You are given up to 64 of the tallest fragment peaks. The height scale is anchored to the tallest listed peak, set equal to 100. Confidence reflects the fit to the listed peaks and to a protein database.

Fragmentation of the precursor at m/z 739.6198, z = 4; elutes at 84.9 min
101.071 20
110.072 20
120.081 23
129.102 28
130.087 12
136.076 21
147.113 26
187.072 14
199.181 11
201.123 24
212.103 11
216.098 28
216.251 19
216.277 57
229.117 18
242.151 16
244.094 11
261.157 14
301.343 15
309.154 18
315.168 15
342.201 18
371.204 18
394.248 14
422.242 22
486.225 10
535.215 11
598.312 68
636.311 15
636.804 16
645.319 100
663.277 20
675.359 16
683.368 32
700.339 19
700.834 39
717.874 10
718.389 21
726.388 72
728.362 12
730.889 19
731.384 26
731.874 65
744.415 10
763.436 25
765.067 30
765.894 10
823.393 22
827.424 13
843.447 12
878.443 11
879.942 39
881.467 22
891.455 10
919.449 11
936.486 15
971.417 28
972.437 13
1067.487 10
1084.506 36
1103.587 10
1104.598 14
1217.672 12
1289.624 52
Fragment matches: 645.319 -> y12²⁺, 1289.624 -> y12, 700.834 -> y13-NH3²⁺, 879.942 -> y16²⁺, 1084.506 -> b11, 765.067 -> y21³⁺, 129.102 -> y1-H2O, 971.417 -> b10, 147.113 -> y1, 201.123 -> internal LD-CO, 823.393 -> y15²⁺, 422.242 -> internal PPNI, 136.076 -> Y immonium, 110.072 -> H immonium, 663.277 -> b7, 101.071 -> a2, 700.339 -> y13-H2O²⁺, 309.154 -> internal PPN, 229.117 -> internal LD, 342.201 -> internal ILD, 371.204 -> y3, 636.804 -> y12-NH3²⁺, 242.151 -> internal IQ, 636.311 -> y12-H2O²⁺, 936.486 -> y17²⁺, 187.072 -> internal GE, 827.424 -> y7, 728.362 -> y6, 130.087 -> y1-NH3, 244.094 -> internal GEG, 212.103 -> internal PN, 535.215 -> b6, 1067.487 -> b11-NH3, 765.894 -> y14²⁺, 486.225 -> y4
Likeliest peptide: GAGEGYQPPNIILDIQPGGNHVIEDSHK - 0.90
Mods: none
Elemental formula: C129H199N37O43
Theoretical neutral mass: 2954.4522 Da
Mass error: -0.7 ppm
Intensity explained: 54%
Order taken from the database: G1-Y6, P8-N10, I15-Q16, P17-H21, I23-E24, S26-H27

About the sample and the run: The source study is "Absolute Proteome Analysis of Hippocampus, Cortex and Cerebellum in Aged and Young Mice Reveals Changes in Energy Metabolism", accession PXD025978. This one is from Mus musculus. Conditions of this sample: strain: C57BL/10J; extract: SDS lysate, MED FASP LysC and trypsin digest. Proteolytic enzyme: trypsin. Spectra were acquired by HCD fragmentation; the instrument was Q Exactive HF.